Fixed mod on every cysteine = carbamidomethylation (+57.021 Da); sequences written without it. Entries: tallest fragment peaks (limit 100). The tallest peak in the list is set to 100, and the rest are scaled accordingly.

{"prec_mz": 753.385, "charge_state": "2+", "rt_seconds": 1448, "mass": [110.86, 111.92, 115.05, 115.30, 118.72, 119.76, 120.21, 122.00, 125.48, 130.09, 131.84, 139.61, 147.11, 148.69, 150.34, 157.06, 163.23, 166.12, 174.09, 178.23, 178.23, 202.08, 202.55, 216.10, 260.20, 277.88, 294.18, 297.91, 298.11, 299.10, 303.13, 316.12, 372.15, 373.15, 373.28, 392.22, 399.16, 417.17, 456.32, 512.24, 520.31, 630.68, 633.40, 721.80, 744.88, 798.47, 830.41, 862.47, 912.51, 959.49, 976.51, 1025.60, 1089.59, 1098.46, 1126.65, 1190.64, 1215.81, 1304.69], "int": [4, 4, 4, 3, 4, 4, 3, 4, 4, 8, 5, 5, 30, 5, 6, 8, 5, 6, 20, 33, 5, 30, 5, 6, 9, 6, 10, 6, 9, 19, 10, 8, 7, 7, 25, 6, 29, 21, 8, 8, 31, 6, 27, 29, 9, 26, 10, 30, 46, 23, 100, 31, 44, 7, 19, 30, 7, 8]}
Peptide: NSNTLNNDIM(ox)LIK, probability 0.99
Modified residues: oxidation on M10; Chemical formula: C62H108N18O23S; Monoisotopic mass: 1504.7555 Da; Matched intensity: 72%; Backbone bonds with an ion: 10 of 12; Species: Bos taurus; Peptide ends: one end was not made by the enzyme; Order not shown by the fragments: N1-S2, N7-D8
Assignments: 976.51: y8 | 912.51: y8-CH4SO | 1089.59: y9 | 1025.60: y9-CH4SO | 520.31: y4 | 202.08: b2 | 1190.64: y10 | 147.11: y1 | 862.47: y7 | 399.16: b4-H2O | 633.40: y5 | 798.47: y7-CH4SO | 373.28: y3 | 959.49: y8-NH3 | 417.17: b4 | 174.09: a2 | 299.10: b3-NH3 | 303.13: int(SNT) | 260.20: y2 | 298.11: b3-H2O | 456.32: y4-CH4SO | 1304.69: y11 | 316.12: b3 | 512.24: b5-H2O | 130.09: y1-NH3 | 216.10: int(NT)

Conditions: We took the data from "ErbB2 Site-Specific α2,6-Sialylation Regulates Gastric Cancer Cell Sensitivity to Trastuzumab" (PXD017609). Organism: Homo sapiens. Sample conditions: material: ErbB2 immunoprecipitate, gel band. Peptides were produced with trypsin as the protease. The mass spectrometer used was Orbitrap Fusion, with HCD as the fragmentation method.